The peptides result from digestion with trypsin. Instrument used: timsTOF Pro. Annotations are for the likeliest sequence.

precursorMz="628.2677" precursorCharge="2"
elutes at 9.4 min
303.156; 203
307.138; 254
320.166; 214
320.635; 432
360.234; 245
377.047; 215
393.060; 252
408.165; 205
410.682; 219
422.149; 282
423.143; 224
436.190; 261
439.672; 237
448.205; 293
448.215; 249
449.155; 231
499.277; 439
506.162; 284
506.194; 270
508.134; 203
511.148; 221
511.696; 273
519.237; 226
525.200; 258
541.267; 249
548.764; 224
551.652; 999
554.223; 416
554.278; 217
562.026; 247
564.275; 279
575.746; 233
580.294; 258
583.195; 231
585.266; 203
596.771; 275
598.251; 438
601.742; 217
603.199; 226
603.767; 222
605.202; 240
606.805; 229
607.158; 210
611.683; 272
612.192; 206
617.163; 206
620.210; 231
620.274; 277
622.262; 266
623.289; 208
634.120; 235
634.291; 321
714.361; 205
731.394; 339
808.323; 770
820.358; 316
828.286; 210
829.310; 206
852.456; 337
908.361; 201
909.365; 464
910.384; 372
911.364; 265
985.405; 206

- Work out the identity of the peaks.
  y(6) 808.323, y(7) 909.365, b(5) 634.291, b(7) 820.358, y(5) 622.262, y(3) 436.190, y(2) 307.138, b(4) 448.215, y(8)++ 519.237, b(7)++ 410.682

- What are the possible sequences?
  M(+15.99)AKTWADEC(+57.02)K (confidence 0.99)

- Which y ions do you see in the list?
  y2, y3, y5, y6, y7 and y8.

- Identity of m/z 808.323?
  The ion y(6) gives the peak at m/z 808.323; it corresponds to the last 6 residues (WADECK), charge 1+.

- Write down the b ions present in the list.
  b4, b5 and b7.